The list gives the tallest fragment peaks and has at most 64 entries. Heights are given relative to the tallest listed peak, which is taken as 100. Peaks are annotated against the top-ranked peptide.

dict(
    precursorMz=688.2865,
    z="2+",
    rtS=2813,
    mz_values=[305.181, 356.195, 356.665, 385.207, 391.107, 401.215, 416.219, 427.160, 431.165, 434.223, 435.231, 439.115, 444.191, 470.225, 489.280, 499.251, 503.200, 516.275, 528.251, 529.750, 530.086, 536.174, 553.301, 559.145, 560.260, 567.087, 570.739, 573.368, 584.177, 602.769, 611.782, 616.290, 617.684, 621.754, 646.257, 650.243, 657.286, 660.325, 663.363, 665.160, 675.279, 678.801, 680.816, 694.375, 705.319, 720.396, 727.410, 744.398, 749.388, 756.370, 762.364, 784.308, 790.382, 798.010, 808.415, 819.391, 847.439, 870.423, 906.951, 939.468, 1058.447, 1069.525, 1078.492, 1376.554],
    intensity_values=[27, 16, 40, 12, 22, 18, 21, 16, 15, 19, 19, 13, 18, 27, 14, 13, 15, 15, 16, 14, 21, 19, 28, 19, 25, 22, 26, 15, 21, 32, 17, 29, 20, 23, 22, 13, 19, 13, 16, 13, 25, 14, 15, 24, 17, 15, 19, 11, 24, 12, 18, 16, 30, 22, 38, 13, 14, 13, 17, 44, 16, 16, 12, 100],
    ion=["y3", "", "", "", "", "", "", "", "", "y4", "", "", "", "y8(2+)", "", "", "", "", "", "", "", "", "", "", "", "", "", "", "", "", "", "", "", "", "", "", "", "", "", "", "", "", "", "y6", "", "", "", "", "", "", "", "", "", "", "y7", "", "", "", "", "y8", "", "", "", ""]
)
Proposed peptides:
  C[+57.0215]M[+15.9949]EMNLFETGK: 85%
  C[+57.0215]MEM[+15.9949]NLFETGK: 10%
These differ only in where the modification sits.
PTMs: carbamidomethylation on C1 and oxidation on M2; Precursor error: -2.4 ppm; Share of listed intensity explained: 13%; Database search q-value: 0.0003; Protein: Lectin (LOC106597314, A0A1S3QVR5); Position in protein: 147-157; Order not fixed by the main ion series: C1-E3, L6-F7, T9-K11

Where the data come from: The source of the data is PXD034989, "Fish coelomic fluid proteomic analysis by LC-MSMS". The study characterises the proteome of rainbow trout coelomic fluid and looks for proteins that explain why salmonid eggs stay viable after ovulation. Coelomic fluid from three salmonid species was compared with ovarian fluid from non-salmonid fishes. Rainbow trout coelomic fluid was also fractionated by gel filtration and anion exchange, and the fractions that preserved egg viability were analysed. The peptides result from digestion with trypsin. MS used: timsTOF Pro.